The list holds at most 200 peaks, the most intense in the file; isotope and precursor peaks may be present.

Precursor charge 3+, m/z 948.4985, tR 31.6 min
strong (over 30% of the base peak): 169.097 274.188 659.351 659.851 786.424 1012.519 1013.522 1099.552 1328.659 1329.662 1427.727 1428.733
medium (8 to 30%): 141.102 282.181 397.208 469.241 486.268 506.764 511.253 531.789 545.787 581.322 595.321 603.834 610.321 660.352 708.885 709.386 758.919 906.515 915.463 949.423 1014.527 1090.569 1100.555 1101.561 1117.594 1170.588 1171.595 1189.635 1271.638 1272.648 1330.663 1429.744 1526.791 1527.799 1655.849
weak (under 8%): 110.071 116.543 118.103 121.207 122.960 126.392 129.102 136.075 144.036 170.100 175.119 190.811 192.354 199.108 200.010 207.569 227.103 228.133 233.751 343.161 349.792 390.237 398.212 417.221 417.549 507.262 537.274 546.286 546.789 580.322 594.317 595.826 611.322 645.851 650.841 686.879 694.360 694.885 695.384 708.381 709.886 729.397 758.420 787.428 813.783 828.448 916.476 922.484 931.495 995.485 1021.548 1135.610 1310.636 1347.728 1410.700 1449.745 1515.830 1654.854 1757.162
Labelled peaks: 175.119 (y1) | 417.221 (y3) | 729.397 (y7) | 786.424 (y8) | 915.463 (y9) | 1012.519 (y10) | 506.764 (y10(2+)) | 1099.552 (y11) | 1170.588 (y12) | 1271.638 (y13) | 1328.659 (y14) | 1427.727 (y15) | 1526.791 (y16) | 1654.854 (y17) | 1117.594 (y23(2+)) | 169.097 (b2) | 282.181 (b3) | 397.208 (b4) | 511.253 (b5) | 610.321 (b6) | 1090.569 (b11) | 545.787 (b11(2+)) | 1189.635 (b12) | 595.321 (b12(2+)) | 659.351 (b13(2+)) | 708.885 (b14(2+)) | 1515.830 (b15) | 758.420 (b15(2+)) | 995.485 (y10-NH3) | 1310.636 (y14-H2O) | 1410.700 (y15-NH3) | 537.274 (b11-NH3(2+)) | 650.841 (b13-NH3(2+)) | 828.448 (b17-H2O(2+)) | 141.102 (a2) | 199.108 (int(PE-CO)) | 227.103 (int(PE)) | 228.133 (int(VQ)) | 343.161 (int(LDN)) | 110.071 (imm. H) | 170.100 (b2 iso1) | 398.212 (b4 iso1) | 507.262 (y10(2+) iso1) | 546.286 (b11(2+) iso1) | 546.789 (b11(2+) iso2) | 595.826 (b12(2+) iso1) | 611.322 (b6 iso1) | 659.851 (b13(2+) iso1) | 660.352 (b13(2+) iso2) | 709.386 (b14(2+) iso1) | 709.886 (b14(2+) iso2) | 758.919 (b15(2+) iso1) | 787.428 (y8 iso1) | 1013.522 (y10 iso1) | 1014.527 (y10 iso2) | 1100.555 (y11 iso1) | 1101.561 (y11 iso2) | 1171.595 (y12 iso1) | 1272.648 (y13 iso1) | 1329.662 (y14 iso1) | 1330.663 (y14 iso2) | 1428.733 (y15 iso1) | 1429.744 (y15 iso2) | 1527.799 (y16 iso1) | 1655.849 (y17 iso1)
Plausible peptides:
* [+26.0157]-AALDNVKAGSHVQVVGTASPEGGAALNQR 90%
Modified residues: an acetaldehyde adduct on the N-terminus
Calculated monoisotopic mass: 2842.4686 Da
Intensity explained: 79%
Cleavages seen: 19 of 28
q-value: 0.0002
Order taken from the database: A1-A2, K7-H11, G23-L26, N27-Q28

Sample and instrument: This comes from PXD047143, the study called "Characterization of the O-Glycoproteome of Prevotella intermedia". Material from Prevotella intermedia ATCC 25611 = DSM 20706 was analysed. Conditions of this sample: strain: ATCC 25611. Digestion was done with trypsin. Instrument for these spectra: Orbitrap Fusion Lumos.